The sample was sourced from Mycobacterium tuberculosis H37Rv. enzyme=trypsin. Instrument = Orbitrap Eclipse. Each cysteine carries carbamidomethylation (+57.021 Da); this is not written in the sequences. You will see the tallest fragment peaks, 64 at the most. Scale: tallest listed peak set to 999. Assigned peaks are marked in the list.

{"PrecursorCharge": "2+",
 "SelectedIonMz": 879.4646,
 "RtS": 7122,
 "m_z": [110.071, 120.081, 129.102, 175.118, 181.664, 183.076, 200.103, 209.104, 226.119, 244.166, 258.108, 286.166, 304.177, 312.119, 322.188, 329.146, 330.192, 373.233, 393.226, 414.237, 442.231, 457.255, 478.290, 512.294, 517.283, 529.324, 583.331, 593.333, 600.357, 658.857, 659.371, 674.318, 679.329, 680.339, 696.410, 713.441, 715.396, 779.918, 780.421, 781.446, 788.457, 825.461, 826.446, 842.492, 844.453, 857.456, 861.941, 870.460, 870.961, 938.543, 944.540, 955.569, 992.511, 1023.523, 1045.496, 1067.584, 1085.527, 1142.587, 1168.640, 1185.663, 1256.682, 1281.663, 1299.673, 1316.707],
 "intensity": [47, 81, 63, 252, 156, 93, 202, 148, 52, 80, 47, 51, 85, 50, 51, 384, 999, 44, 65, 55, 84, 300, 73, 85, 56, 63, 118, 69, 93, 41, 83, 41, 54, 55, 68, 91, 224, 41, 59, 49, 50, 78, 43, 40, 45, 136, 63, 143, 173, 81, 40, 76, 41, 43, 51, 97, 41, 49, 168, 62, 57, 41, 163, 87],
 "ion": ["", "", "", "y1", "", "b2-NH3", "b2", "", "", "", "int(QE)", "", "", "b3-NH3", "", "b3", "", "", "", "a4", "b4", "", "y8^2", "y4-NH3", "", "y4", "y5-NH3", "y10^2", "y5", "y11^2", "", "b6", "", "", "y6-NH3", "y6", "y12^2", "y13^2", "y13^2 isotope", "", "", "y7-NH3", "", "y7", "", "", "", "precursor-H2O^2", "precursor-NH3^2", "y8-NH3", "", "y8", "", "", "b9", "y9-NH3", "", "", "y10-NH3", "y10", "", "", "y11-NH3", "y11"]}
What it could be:
1. AQEIMTELEIAPTRR, probability 0.99
Modified residues: none
Theoretical neutral mass: 1756.9142 Da
Bond coverage: 11 of 14
Organism: Mycobacterium tuberculosis
Observed mass: 1756.915 Da
Stretches of unproven order: A1-Q2, P12-R14